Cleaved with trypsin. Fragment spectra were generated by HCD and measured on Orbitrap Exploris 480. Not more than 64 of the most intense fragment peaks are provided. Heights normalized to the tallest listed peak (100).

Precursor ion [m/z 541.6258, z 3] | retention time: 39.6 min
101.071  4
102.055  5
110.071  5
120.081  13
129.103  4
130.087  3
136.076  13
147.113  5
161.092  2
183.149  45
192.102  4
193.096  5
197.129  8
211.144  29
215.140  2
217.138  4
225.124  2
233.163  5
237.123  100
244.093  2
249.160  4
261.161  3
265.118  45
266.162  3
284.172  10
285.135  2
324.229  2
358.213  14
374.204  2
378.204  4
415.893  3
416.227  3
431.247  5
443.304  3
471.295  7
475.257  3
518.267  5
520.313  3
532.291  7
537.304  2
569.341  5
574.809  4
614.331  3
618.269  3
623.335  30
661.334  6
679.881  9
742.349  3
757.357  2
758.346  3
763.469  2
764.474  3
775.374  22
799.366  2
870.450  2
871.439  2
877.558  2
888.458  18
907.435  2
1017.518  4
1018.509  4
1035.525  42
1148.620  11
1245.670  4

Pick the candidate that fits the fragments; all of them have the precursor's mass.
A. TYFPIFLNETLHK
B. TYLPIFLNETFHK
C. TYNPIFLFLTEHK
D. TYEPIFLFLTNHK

The answer is B. b and y ions with a match: 4 for A, 17 for B, 4 for C and 4 for D.

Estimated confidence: secure, 99%
Interpreted peaks: a2 at 237.123, int LP-CO at 183.149, b2 at 265.118, y8 at 1035.525, y10(2+) at 623.335, int LP at 211.144, y6 at 775.374, y7 at 888.458, int PIF at 358.213, imm F at 120.081, imm Y at 136.076, y9 at 1148.620, y2 at 284.172, y11(2+) at 679.881, y4 at 532.291, int LPIF at 471.295, y5 at 661.334, y1 at 147.113, y3 at 431.247, imm E at 102.055, int IF-CO at 233.163, imm H at 110.071, y8(2+) at 518.267, y9(2+) at 574.809, y1-H2O at 129.103, b3 at 378.204, y10 at 1245.670, y8-NH3 at 1018.509, y8-H2O at 1017.518, int IF at 261.161, y6-NH3 at 758.346, y2-H2O at 266.162, y10(3+) 13C at 416.227, y10(3+) at 415.893, y1-NH3 at 130.087, y10-H2O(2+) at 614.331, b4 at 475.257, y7-NH3 at 871.439, int LPI at 324.229, y7-H2O at 870.450, int NE at 244.093, y6-H2O at 757.357, int FH at 285.135